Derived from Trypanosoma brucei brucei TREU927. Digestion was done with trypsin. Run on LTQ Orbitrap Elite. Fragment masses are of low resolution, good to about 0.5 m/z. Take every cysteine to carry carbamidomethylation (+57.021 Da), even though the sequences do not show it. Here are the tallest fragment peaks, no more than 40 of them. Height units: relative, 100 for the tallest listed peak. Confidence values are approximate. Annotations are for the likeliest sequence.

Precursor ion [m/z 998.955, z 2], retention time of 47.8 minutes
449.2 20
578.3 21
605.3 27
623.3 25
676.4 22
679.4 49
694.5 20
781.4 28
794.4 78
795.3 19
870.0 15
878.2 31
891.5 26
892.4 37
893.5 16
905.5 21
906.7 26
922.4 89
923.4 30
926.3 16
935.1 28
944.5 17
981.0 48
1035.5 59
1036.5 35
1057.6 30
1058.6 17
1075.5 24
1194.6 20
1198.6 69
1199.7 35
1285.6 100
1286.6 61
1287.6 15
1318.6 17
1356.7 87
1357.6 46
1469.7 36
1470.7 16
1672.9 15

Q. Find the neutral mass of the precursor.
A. It is 1995.895 Da, since (m/z − 1.00728) × 2 gives that value.

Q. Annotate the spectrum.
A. [(449.2, "y3+ +NCR"), (578.3, "y4+ +E"), (679.4, "y5+ +T"), (794.4, "y6+ +D"), (922.4, "y7+ +Q"), (1035.5, "y8+ +L"), (1198.6, "y9+ +Y"), (1285.6, "y10+ +S"), (1356.7, "y11+ +A"), (1469.7, "y12+ +L"), (878.2, "y15++ +PST"), (906.7, "y16++ +G"), (935.1, "y17++ +G"), (1075.5, "b12+"), (1318.6, "b14+ +QD"), (905.5, "y7-NH3+"), (623.3, "b8-H2O+"), (694.5, "b9-H2O+"), (781.4, "b10-H2O+"), (944.5, "b11-H2O+"), (1057.6, "b12-H2O+"), (795.3, "y6+ isotope"), (923.4, "y7+ isotope"), (1036.5, "y8+ isotope"), (1058.6, "b12-H2O+ isotope"), (1199.7, "y9+ isotope"), (1286.6, "y10+ isotope"), (1357.6, "y11+ isotope"), (1470.7, "y12+ isotope")]

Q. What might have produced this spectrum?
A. GAGGPSTLASYLQDTENCR (almost certain, 99%)

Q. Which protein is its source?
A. RNA-editing substrate-binding complex 5 protein domain-containing protein (Tb10.389.1910, Q389F5), residues 107 to 125.